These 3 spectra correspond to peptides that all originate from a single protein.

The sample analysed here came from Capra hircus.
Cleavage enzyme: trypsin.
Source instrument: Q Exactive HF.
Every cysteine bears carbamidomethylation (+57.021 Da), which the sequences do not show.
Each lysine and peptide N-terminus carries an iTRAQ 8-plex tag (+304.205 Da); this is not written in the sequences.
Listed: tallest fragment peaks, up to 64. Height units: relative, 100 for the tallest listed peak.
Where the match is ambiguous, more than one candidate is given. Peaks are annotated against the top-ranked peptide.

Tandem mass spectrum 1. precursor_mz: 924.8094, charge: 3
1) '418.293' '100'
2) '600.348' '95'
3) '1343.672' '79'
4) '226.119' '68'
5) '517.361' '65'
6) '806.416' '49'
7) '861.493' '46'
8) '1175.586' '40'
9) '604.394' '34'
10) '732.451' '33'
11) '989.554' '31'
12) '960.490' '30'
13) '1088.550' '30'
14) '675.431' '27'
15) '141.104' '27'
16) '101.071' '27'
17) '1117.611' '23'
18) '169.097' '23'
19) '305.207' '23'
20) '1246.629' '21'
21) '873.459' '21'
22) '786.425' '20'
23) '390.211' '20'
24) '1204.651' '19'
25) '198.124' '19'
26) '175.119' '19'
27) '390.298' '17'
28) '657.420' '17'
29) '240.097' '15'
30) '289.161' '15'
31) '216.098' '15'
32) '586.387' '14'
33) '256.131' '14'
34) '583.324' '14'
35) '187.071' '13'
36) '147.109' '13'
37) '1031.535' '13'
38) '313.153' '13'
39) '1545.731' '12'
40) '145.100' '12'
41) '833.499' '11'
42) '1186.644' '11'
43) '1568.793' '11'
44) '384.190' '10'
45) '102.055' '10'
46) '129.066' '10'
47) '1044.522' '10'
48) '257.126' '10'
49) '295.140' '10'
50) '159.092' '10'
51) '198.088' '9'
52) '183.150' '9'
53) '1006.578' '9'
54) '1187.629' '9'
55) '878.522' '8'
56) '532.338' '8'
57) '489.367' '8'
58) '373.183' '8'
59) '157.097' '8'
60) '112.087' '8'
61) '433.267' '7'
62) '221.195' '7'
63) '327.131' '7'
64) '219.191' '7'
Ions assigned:
101.07	imm(Q)
102.06	imm(E)
112.09	imm(R-NH3)
129.07	internal AG
141.10	internal PA-CO
159.09	imm(W)
169.10	internal PA
175.12	y_1
187.07	internal GE
198.09	internal QS-H2O
198.12	internal PQ-CO
216.10	internal QS
226.12	internal PQ
256.13	internal PAS
257.13	internal QQ
289.16	y_3
295.14	internal QSP-H2O
313.15	internal QSP
373.18	y_4-NH3
384.19	internal QPAS
390.21	y_4
390.30	a_1
418.29	b_1
489.37	a_2
517.36	b_2
583.32	y_6-NH3
586.39	b_3-H2O
600.35	y_6
604.39	b_3
657.42	b_4-H2O
675.43	b_4
732.45	b_5
786.43	y_7
833.50	a_6
861.49	b_6
873.46	y_8
960.49	y_9
989.55	b_7
1031.54	y_10
1088.55	y_11
1117.61	b_8
1175.59	y_12
1186.64	b_9-H2O
1187.63	b_9-NH3
1204.65	b_9
1246.63	y_13
1343.67	y_14
1568.79	y_16
Candidate: IVSAGEQQSPQPASGASSWPITGGR
Estimated probability: 0.99

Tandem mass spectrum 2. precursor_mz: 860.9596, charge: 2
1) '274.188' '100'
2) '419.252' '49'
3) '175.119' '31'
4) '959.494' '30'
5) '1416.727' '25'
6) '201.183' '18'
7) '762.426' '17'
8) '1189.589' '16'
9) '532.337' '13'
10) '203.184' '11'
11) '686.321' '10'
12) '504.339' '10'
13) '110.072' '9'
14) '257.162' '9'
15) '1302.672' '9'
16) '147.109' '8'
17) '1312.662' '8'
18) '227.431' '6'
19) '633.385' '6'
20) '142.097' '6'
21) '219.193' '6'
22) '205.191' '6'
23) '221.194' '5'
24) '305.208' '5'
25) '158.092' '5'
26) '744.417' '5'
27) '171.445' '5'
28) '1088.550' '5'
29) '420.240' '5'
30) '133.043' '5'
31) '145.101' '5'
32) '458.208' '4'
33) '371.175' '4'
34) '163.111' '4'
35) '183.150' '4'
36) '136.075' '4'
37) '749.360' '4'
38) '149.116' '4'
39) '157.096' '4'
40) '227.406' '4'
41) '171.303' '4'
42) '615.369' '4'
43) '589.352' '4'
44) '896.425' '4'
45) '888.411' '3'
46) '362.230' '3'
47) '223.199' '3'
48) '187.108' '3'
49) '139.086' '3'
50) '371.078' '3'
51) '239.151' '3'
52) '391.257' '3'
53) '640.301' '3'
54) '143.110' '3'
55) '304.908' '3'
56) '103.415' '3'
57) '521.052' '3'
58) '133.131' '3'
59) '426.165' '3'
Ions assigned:
133.04	imm(C(cam))
158.09	y_1-NH3
175.12	y_1
257.16	y_2-NH3
274.19	y_2
371.18	internal PLC
391.26	a_1
419.25	b_1
458.21	internal PLCS
504.34	a_2
532.34	b_2
615.37	b_3-H2O
633.39	b_3
686.32	internal PLCSLD
744.42	b_4-H2O
749.36	y_6
762.43	b_4
959.49	y_8
1088.55	y_9
1189.59	y_10
1302.67	y_11
Candidate: NITEPLCSLDVR
Estimated probability: 0.99

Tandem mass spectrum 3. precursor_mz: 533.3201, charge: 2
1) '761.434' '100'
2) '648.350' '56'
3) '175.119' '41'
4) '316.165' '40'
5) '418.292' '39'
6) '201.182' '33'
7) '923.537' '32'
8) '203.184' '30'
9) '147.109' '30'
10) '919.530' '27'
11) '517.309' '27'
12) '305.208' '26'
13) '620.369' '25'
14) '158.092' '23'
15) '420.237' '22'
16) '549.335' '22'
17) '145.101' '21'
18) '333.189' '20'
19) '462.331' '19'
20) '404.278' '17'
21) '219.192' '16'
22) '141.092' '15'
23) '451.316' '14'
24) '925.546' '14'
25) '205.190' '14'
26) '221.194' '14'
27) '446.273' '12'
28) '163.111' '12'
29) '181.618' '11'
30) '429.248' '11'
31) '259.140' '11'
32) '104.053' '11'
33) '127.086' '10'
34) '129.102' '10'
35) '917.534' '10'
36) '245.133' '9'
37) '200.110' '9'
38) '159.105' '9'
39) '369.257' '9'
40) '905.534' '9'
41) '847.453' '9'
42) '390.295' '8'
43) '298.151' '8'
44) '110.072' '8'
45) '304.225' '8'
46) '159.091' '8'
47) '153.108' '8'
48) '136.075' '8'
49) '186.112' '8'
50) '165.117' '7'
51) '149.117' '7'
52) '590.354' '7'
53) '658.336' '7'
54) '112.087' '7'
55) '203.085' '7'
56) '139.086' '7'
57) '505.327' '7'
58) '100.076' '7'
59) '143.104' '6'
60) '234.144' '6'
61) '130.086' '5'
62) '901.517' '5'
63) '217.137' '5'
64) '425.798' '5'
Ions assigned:
104.05	imm(M)
112.09	imm(R-NH3)
158.09	y_1-NH3
175.12	y_1
259.14	y_2-NH3
316.17	y_3-NH3
333.19	y_3
390.30	a_1
418.29	b_1
429.25	y_4-NH3
446.27	y_4
517.31	y_5
549.34	b_2
620.37	b_3
648.35	y_6
Candidate: IMAIGTR
Estimated probability: 0.95

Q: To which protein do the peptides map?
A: LLGL scribble cell polarity complex component 1 (LLGL1, A0A8C2RBL9).

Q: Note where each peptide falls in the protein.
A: IMAIGTR (67-73), IVSAGEQQSPQPASGASSWPITGGR (431-455), NITEPLCSLDVR (959-970).

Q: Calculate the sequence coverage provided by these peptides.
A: Residues covered: 44; residues in the protein: 1081; coverage: 4%.